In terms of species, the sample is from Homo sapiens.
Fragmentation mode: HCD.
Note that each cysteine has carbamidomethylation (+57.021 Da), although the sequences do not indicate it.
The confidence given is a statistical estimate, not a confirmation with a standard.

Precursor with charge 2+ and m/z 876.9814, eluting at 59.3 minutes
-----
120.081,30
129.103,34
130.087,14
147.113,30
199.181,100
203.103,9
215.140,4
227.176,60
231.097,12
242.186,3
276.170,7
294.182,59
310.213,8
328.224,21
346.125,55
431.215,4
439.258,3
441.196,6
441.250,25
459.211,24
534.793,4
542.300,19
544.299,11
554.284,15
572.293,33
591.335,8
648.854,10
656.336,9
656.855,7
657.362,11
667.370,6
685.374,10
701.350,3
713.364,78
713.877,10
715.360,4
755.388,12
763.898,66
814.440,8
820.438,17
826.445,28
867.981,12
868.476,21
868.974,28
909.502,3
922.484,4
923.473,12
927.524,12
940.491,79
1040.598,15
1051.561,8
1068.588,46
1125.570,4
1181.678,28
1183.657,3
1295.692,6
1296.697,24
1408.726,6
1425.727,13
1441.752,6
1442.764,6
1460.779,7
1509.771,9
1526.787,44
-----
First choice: LITEDLKNIGNTFFK, probability 0.99
PTMs: none | Chemical formula: C81H129N19O24 | Calculated mass: 1751.9458 Da | Explained intensity: 96% | Backbone bonds with an ion: 14 of 14 | Protein match: Peptidyl-prolyl cis-trans isomerase D (PPID, Q08752) | Order not fixed by the main ion series: none
Fragment ions: 199.181 is a2; 940.491 is y8; 713.364 is y6; 763.898 is y13++; 227.176 is b2; 294.182 is y2; 346.125 is internal-TED; 1068.588 is y9; 1526.787 is y13; 129.103 is y1-H2O; 572.293 is b5; 120.081 is Imm-F; 147.113 is y1; 826.445 is y7; 1181.678 is y10; 868.974 is precursor-NH3++ M+1; 441.250 is y3; 1296.697 is y11; 459.211 is internal-ITED; 868.476 is precursor-NH3++; 328.224 is b3; 542.300 is y4; 820.438 is y14++; 1040.598 is b9; 554.284 is b5-H2O; 130.087 is y1-NH3; 1425.727 is y12; 231.097 is internal-TE; 927.524 is b8; 755.388 is y13-NH3++; 923.473 is y8-NH3; 867.981 is precursor-H2O++; 544.299 is a5; 657.362 is b12++ M+1; 685.374 is b6; 648.854 is y11++; 1509.771 is y13-NH3; 203.103 is internal-TE-CO; 656.336 is y5; 310.213 is b3-H2O; 591.335 is y10++; 1051.561 is y9-NH3; 656.855 is b12++; 276.170 is y2-H2O; 1442.764 is b13-NH3; 1408.726 is y12-NH3; 1295.692 is b12-NH3; 667.370 is b6-H2O; 1441.752 is b13-H2O; 922.484 is y8-H2O; 534.793 is y9++; 215.140 is internal-IT; 909.502 is b8-H2O; 439.258 is b4-H2O; 242.186 is internal-LK